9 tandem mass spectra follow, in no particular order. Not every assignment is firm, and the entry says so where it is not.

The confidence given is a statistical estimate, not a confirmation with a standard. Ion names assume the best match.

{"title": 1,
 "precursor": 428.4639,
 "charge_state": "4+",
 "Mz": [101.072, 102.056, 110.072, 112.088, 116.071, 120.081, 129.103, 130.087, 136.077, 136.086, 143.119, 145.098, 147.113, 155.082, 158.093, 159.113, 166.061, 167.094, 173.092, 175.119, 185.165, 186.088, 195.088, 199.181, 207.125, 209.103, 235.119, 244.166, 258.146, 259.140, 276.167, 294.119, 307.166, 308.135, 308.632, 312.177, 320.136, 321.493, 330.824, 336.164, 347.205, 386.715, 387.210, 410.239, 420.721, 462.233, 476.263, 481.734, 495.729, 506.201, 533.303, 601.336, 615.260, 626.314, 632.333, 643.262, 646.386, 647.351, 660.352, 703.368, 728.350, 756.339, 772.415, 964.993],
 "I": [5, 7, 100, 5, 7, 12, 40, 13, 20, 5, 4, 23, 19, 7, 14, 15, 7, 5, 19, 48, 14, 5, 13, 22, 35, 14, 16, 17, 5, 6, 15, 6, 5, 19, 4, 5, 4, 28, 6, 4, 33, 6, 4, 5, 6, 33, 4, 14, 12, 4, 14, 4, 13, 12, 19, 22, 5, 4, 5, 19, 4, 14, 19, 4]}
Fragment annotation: 175.119 y1, 276.167 y2, 347.205 y3, 462.233 y4, 632.333 y6, 703.368 y7, 420.721 y8++, 158.093 y1-NH3, 259.140 y2-NH3, 320.136 b3-H2O, 506.201 b5-H2O, 643.262 b6-H2O, 756.339 b7-H2O, 495.729 b9-H2O++, 102.056 a1, 173.092 a2, 167.094 internal-GH-CO, 195.088 internal-GH, 207.125 internal-PH-CO, 209.103 internal-AH, 235.119 internal-PH, 476.263 internal-PHAGL, 110.072 imm. H, 112.088 imm. R-NH3
Proposed sequence: EAHEGHLPHAGLDATR (probable, 90%)
Share of listed intensity explained: 52%
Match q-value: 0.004
Neutral mass: 1709.826 Da
Stretches of unproven order: E1-P8, G11-L12

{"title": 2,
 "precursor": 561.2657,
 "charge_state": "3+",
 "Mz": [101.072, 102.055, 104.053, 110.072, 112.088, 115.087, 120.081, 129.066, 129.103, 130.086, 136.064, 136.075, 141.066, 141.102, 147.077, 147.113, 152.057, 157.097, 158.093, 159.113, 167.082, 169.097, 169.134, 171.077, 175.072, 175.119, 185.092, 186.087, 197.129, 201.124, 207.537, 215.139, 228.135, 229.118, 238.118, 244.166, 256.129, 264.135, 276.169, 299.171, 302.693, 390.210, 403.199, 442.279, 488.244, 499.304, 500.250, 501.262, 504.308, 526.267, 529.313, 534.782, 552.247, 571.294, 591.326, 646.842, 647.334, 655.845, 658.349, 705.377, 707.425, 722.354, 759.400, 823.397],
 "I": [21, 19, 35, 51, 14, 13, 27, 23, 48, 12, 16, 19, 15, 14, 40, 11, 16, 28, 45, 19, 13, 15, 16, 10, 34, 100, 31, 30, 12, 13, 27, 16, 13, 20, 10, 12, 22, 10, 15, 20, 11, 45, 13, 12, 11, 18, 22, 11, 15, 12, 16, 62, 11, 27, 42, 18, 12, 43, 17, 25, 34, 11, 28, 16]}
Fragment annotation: 175.119 y1, 390.210 y3, 175.072 b2, 158.093 y1-NH3, 534.782 y9-H3PO4++, 591.326 y10-H3PO4++, 655.845 y11-H3PO4++, 705.377 y12-H3PO4++, 256.129 b3-H2O, 147.077 a2, 101.072 imm. Q, 102.055 imm. E, 112.088 imm. R-NH3
Proposed sequence: SSVELPRQS(+79.97)LDSQR (probable, 90%)
Share of listed intensity explained: 35%
Neutral mass: 1680.775 Da
Stretches of unproven order: V3-D11, S12-Q13

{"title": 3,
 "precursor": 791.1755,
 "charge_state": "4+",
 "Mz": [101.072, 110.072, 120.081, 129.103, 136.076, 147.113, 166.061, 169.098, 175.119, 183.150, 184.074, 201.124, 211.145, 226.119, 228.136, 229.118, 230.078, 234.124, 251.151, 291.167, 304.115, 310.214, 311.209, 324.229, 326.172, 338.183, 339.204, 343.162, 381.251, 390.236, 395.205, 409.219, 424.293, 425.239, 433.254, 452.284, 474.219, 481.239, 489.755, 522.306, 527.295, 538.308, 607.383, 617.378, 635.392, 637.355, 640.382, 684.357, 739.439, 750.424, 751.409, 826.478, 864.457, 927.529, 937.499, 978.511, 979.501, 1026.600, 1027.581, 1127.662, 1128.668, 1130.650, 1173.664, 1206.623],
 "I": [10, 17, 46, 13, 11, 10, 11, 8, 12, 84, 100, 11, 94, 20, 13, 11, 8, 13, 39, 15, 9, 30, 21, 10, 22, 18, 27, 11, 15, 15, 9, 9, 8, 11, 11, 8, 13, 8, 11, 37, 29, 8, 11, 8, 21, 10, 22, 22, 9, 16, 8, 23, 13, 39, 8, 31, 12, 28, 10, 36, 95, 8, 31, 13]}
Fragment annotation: 147.113 y1, 291.167 y3, 390.236 y4, 527.295 y5, 640.382 y6, 739.439 y7, 826.478 y8, 927.529 y9, 1026.600 y10, 1173.664 y11, 251.151 b2, 338.183 b3, 522.306 b5, 635.392 b6, 750.424 b7, 864.457 b8, 978.511 b9, 489.755 b9++, 1206.623 b11, 129.103 y1-H2O, 433.254 b4-H2O, 617.378 b6-H2O, 481.239 b9-NH3++, 304.115 internal-STD, 310.214 internal-PLV, 326.172 internal-LDP, 343.162 internal-LDN, 381.251 internal-PLVA, 409.219 internal-HSLA, 425.239 internal-DPLV, 110.072 imm. H, 120.081 imm. F
Proposed sequence: IHSLALDNNLDPLVASTDVFVTSVLHVGSK (secure, 99%)
Share of listed intensity explained: 46%
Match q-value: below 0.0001
Neutral mass: 3160.673 Da
Stretches of unproven order: I1-H2, L4-A5, L10-D11, P12-V19, G28-S29

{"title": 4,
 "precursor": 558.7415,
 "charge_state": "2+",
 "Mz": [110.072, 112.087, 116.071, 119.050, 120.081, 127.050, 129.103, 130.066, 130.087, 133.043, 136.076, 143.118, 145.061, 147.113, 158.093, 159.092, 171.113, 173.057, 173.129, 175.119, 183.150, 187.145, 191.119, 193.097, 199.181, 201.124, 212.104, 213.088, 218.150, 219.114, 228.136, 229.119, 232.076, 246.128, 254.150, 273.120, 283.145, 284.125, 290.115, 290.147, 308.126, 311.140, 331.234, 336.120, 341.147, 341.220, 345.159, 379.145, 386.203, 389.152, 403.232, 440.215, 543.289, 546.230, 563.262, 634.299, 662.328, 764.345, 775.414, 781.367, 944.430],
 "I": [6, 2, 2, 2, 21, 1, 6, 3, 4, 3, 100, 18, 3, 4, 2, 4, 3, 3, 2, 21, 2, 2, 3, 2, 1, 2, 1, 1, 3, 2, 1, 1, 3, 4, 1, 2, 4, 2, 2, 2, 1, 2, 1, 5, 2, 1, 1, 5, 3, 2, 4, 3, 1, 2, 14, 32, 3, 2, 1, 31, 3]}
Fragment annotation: 175.119 y1, 290.147 y2, 403.232 y3, 563.262 y4, 634.299 y5, 781.367 y6, 944.430 y7, 173.057 b2, 336.120 b3, 158.093 y1-NH3, 273.120 y2-NH3, 386.203 y3-NH3, 546.230 y4-NH3, 764.345 y6-NH3, 145.061 a2, 308.126 a3, 191.119 internal-FA-CO, 201.124 internal-LD-CO, 219.114 internal-FA, 229.119 internal-LD, 232.076 internal-AC(+57.02), 283.145 internal-YF-CO, 311.140 internal-YF, 345.159 internal-AC(+57.02)L, 379.145 internal-FAC(+57.02), 389.152 internal-C(+57.02)LD, 112.087 imm. R-NH3, 120.081 imm. F, 133.043 imm. C(cam), 136.076 imm. Y
Proposed sequence: DGYFAC(+57.02)LDR (secure, 99%)
Share of listed intensity explained: 76%
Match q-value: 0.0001
Neutral mass: 1115.468 Da
Stretches of unproven order: D1-G2

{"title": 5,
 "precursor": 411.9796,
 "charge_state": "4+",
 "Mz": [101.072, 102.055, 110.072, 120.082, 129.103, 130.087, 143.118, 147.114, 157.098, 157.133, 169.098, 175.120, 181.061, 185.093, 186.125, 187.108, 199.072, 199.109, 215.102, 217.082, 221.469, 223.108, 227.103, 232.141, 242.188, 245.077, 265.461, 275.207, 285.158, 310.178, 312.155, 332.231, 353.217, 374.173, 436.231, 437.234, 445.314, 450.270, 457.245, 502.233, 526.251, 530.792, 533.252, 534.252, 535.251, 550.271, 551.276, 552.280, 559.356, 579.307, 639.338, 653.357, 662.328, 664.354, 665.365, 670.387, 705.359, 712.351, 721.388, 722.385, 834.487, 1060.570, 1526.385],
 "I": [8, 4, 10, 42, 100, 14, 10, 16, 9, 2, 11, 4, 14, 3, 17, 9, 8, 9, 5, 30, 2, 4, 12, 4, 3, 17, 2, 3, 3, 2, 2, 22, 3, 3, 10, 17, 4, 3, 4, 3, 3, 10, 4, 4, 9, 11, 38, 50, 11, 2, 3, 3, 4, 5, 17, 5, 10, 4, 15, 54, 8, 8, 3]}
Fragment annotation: 147.114 y1, 275.207 y2, 332.231 y3, 445.314 y4, 559.356 y5, 834.487 y7, 1060.570 y9, 530.792 y9++, 215.102 b2, 129.103 y1-H2O, 130.087 y1-NH3, 670.387 y6-NH3, 187.108 a2, 285.158 internal-NIG, 374.173 internal-PEF, 502.233 internal-PEFQ, 101.072 imm. Q, 102.055 imm. E, 120.082 imm. F
Proposed sequence: VDELKPEFQNIGKK (secure, 99%)
Share of listed intensity explained: 38%
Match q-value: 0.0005
Neutral mass: 1643.889 Da
Stretches of unproven order: V1-D2, E3-K5, P6-E7, F8-Q9

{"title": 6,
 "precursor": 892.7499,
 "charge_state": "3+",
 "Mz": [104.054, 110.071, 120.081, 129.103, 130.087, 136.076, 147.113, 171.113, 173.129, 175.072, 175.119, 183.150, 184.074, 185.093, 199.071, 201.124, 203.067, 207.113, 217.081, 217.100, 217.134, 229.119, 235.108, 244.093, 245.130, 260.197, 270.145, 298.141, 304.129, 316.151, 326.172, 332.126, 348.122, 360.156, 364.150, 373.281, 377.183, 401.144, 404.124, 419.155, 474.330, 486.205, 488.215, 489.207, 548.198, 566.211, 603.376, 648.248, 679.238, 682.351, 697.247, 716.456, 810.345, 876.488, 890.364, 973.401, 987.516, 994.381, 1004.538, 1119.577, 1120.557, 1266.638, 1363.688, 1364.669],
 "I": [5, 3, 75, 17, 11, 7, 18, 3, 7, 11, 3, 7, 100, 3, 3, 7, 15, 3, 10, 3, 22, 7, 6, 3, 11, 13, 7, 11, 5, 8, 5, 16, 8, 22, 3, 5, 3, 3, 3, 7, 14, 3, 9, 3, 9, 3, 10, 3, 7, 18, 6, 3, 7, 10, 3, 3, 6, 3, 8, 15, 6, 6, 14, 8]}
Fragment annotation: 147.113 y1, 260.197 y2, 373.281 y3, 474.330 y4, 603.376 y5, 716.456 y6, 876.488 y7, 1004.538 y8, 1119.577 y9, 1266.638 y10, 1363.688 y11, 682.351 y11++, 1120.557 y19++, 203.067 b2, 566.211 b5, 697.247 b6, 810.345 b7, 129.103 y1-H2O, 130.087 y1-NH3, 987.516 y8-NH3, 332.126 b3-H2O, 419.155 b4-H2O, 548.198 b5-H2O, 679.238 b6-H2O, 994.381 b9-H2O, 175.072 a2, 173.129 internal-SI-CO, 199.071 internal-SE-H2O, 201.124 internal-SI, 207.113 internal-SF-CO, 217.081 internal-SE, 229.119 internal-LD, 235.108 internal-SF, 244.093 internal-DQ, 245.130 internal-ML, 298.141 internal-LDS-H2O, 316.151 internal-LDS, 348.122 internal-SEM, 360.156 internal-PFD, 364.150 internal-FSE, 404.124 internal-DQC(+57.02), 488.215 internal-PFDQ, 648.248 internal-PFDQC(+57.02), 104.054 imm. M, 120.081 imm. F
Proposed sequence: DSFSEMLDSISTPFDQC(+57.02)IETLLK (secure, 99%)
Share of listed intensity explained: 71%
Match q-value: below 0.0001
Neutral mass: 2675.228 Da
Stretches of unproven order: D1-S2, F3-S4, D8-T12

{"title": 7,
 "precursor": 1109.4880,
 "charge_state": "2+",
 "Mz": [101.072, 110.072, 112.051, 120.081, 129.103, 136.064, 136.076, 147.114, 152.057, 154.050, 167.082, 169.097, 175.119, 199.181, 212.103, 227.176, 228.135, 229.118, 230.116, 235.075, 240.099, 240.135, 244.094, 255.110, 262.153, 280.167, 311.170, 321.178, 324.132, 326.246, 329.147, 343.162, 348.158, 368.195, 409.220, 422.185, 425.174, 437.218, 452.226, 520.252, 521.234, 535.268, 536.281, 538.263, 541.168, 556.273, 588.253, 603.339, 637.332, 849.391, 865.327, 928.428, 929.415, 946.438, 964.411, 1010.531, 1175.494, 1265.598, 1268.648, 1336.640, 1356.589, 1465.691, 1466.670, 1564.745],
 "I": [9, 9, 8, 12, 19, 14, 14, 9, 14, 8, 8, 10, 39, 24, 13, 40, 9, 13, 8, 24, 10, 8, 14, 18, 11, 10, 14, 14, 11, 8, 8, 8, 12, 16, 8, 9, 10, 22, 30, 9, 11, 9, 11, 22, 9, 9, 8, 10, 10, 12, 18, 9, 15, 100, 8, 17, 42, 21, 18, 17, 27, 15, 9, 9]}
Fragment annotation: 175.119 y1, 452.226 y3, 849.391 y7, 946.438 y8, 1265.598 y11, 1336.640 y12, 1465.691 y13, 1564.745 y14, 541.168 b5, 1466.670 b14, 928.428 y8-H2O, 929.415 y8-NH3, 329.147 b4-H3PO4, 556.273 b6-H3PO4, 865.327 b8-NH3, 228.135 internal-AGV, 136.076 imm. Y
Proposed sequence: TSS(+79.97)ANIVEAGVYPPANDNYR (outside chance, 35%); else T(+79.97)SSANIVEAGVYPPANDNYR (outside chance, 30%); else TS(+79.97)SANIVEAGVYPPANDNYR (outside chance, 25%)
The fragments leave the site open.
Neutral mass: 2216.961 Da

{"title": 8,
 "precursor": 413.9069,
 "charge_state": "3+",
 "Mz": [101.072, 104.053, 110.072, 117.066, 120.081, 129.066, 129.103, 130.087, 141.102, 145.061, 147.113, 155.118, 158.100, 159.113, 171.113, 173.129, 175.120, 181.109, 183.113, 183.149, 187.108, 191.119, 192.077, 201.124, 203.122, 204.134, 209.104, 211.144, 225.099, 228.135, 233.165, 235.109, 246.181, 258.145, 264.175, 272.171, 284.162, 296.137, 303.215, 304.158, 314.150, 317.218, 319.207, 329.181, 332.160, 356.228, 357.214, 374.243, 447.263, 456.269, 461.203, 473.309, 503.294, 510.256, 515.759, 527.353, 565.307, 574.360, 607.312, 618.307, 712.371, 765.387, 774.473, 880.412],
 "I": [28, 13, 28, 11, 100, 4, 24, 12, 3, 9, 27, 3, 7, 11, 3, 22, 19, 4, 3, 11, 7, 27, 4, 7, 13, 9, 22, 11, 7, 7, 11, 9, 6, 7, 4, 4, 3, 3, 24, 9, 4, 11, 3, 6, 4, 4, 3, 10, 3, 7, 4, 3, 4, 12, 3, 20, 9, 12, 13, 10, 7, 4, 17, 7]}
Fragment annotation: 147.113 y1, 246.181 y2, 374.243 y3, 473.309 y4, 574.360 y5, 774.473 y7, 456.269 y8++, 145.061 b2, 258.145 b3, 329.181 b4, 129.103 y1-H2O, 130.087 y1-NH3, 356.228 y3-H2O, 357.214 y3-NH3, 447.263 y8-H2O++, 117.066 a2, 296.137 internal-AHS, 101.072 imm. Q, 110.072 imm. H
Proposed sequence: GSIAHSITVQVK (secure, 99%)
Share of listed intensity explained: 31%
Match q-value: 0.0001
Neutral mass: 1238.699 Da
Stretches of unproven order: G1-S2, S6-I7

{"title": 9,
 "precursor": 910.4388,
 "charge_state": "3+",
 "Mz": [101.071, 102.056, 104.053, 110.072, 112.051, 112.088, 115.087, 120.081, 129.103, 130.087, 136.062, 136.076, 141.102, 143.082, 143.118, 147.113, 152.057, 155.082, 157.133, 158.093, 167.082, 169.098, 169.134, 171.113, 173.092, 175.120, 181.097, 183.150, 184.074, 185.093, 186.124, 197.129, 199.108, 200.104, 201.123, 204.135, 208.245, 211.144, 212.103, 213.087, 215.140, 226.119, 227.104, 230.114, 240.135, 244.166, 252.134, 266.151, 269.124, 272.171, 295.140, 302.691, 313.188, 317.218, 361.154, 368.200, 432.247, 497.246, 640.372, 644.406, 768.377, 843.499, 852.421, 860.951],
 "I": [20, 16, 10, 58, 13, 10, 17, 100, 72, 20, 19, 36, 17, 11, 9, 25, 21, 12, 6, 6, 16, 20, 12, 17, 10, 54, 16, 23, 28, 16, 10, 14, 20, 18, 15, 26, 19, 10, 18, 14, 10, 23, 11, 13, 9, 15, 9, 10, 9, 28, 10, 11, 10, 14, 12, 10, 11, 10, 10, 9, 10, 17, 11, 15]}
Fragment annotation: 147.113 y1, 204.135 y2, 317.218 y3, 432.247 y4, 644.406 y6, 843.499 y8, 143.082 b2, 230.114 b3, 361.154 b4, 129.103 y1-H2O, 130.087 y1-NH3, 186.124 y2-H2O, 212.103 b3-H2O, 768.377 b9-H3PO4, 115.087 a2, 313.188 internal-AQI, 101.071 imm. Q, 104.053 imm. M, 120.081 imm. F
Proposed sequence: AASMAPS(+79.97)VAPTFSTTDTAVAQIVDIGK (outside chance, 35%); else AASMAPSVAPTFSTTDT(+79.97)AVAQIVDIGK (outside chance, 20%); else AASMAPSVAPTFS(+79.97)TTDTAVAQIVDIGK (outside chance, 10%); else AASMAPSVAPTFSTT(+79.97)DTAVAQIVDIGK (outside chance, 10%)
The fragments leave the site open.
Neutral mass: 2728.295 Da

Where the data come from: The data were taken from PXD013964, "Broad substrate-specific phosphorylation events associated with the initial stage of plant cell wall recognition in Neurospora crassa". The sample analysed here came from Neurospora crassa. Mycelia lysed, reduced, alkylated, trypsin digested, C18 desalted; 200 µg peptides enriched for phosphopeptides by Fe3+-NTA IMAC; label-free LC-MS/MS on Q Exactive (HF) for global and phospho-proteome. The digestion used trypsin.